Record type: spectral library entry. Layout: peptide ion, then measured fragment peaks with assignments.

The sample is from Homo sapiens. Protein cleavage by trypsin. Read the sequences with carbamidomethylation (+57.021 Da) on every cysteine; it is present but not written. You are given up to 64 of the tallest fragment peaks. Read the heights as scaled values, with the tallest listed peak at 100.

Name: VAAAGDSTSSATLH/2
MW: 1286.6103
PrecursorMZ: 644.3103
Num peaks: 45
129.102 22
130.086 8
136.062 11
136.076 7
143.081 11
143.118 28 a2
145.061 47
147.076 8
147.113 12
156.077 22 y1
159.744 6
171.076 8
171.113 50 b2
175.119 31
187.144 6
197.128 9
213.088 6
228.098 10
242.150 33 b3
256.092 47
276.167 6
283.936 6
285.157 6
327.168 9
370.210 15 b5
400.180 12
432.223 7
464.254 6
467.710 20
501.233 6
502.222 7
528.278 7 y5
615.311 12 y6
625.178 17
626.315 10
627.297 9
637.308 6
722.330 19
803.388 15 y8
837.363 15
916.401 9
927.498 7
934.411 100
975.442 37 y10
1046.473 24 y11
Confidence in the match: 99%

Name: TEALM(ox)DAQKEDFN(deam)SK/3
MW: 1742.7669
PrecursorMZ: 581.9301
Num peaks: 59
120.081 16 Imm-F
122.082 11
129.102 40 y1-H2O
130.086 12 y1-NH3
134.081 4
136.076 17
140.071 12
143.118 6
147.113 20 y1
157.134 8
159.077 5
168.066 6
171.077 6
173.129 11
175.119 17
182.045 6
185.092 9
185.127 7
195.087 5
196.146 6
201.123 8
203.102 37 a2
223.155 5
225.121 5
231.097 19 b2
234.145 49 y2
237.123 14
242.151 4
251.069 6
251.150 6
258.111 5
263.069 6
265.119 8
302.138 5 b3
314.171 9 int. EAL
338.187 4
347.371 4
349.172 6 y3
351.716 4
379.206 5
496.243 12 y4
508.748 8
554.345 21
557.282 4
564.209 4
573.275 15
575.258 5
633.307 6
662.308 9
689.831 6
706.341 6
757.345 7 y13++
759.384 12
784.418 25
903.447 6
922.391 12
1018.451 6
1162.642 100
1182.539 7 y10
Confidence in the match: 99%

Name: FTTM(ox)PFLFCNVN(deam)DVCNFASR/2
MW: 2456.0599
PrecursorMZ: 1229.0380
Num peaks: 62
120.081 11 Imm-F
138.054 5
153.926 3
173.467 3
175.120 7 y1
217.134 5
220.457 3
231.078 4 int. TM(ox)-H2O
245.098 4 int. M(ox)P
245.129 10 y2-NH3
249.091 6 int. TM(ox)
262.153 6 y2
314.151 10
316.097 7
332.160 21 b3-H2O
333.189 6 y3
350.173 6 b3
358.212 16 int. PFL
392.158 4
404.283 62
453.192 4
479.197 9 b4-H2O
497.208 9 b4
505.270 5
594.301 12 y5
613.241 3
646.271 3
677.319 4
692.863 4
754.336 14 y6
790.408 5
836.389 5 b7-H2O
850.756 3
853.397 44 y7
878.427 6
919.695 4
968.429 54 y8
980.934 5 y16++
981.445 10
981.966 5
1037.462 5
1066.421 5 y9-NH3
1070.537 4
1083.455 79 y9
1182.523 24 y10
1197.041 15 p-CH4SO++
1230.661 4
1296.570 27 y11
1439.589 5 y12-NH3
1456.588 54 y12
1458.631 6
1587.604 5
1603.657 100 y13
1633.725 5
1641.741 4
1716.748 16 y14
1717.740 21 y14 isotope
1864.819 6
1943.856 6 y16-NH3
1960.863 56 y16
1962.889 21
2457.238 45
Confidence in the match: 99%